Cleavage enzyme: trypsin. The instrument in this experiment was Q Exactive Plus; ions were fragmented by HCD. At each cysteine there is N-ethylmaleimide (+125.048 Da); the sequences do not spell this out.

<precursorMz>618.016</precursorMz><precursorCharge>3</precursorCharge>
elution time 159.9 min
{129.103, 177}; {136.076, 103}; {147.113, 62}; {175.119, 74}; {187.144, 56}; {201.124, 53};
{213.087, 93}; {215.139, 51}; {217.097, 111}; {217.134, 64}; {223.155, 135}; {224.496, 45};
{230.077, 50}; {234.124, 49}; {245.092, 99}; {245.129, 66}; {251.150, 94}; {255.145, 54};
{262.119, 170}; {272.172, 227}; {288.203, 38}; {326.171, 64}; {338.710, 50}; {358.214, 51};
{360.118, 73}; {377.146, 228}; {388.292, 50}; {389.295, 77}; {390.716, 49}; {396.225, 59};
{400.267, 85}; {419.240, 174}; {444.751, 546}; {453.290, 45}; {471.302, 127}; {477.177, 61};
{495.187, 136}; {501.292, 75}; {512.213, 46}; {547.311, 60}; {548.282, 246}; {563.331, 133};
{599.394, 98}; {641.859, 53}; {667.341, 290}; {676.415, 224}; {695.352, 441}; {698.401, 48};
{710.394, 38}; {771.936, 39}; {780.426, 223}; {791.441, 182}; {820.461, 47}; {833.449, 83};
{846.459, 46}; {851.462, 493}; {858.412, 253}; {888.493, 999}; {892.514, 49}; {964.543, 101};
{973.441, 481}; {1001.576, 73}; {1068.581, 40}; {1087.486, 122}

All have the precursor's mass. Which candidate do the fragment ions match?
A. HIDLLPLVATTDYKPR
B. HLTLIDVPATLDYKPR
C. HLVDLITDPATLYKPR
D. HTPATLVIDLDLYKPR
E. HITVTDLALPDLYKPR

Candidate E: HITVTDLALPDLYKPR. For the b and y ions, the match counts are 5 for A, 7 for B, 7 for C, 8 for D and 18 for E.

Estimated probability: 0.99
Identified fragments: 175.12 (y1) | 272.17 (y2) | 400.27 (y3) | 563.33 (y4) | 676.42 (y5) | 338.71 (y5^2+) | 791.44 (y6) | 396.23 (y6^2+) | 888.49 (y7) | 444.75 (y7^2+) | 1001.58 (y8) | 501.29 (y8^2+) | 251.15 (b2) | 667.34 (b6) | 780.43 (b7) | 390.72 (b7^2+) | 851.46 (b8) | 964.54 (b9) | 255.15 (y2-NH3) | 641.86 (y11-H2O^2+) | 217.13 (b4-H2O^2+) | 833.45 (b8-H2O) | 223.16 (a2) | 187.14 (int(IT-CO)) | 201.12 (int(TV)) | 213.09 (int(PD)) | 215.14 (int(IT)) | 326.17 (int(LPD)) | 136.08 (imm(Y))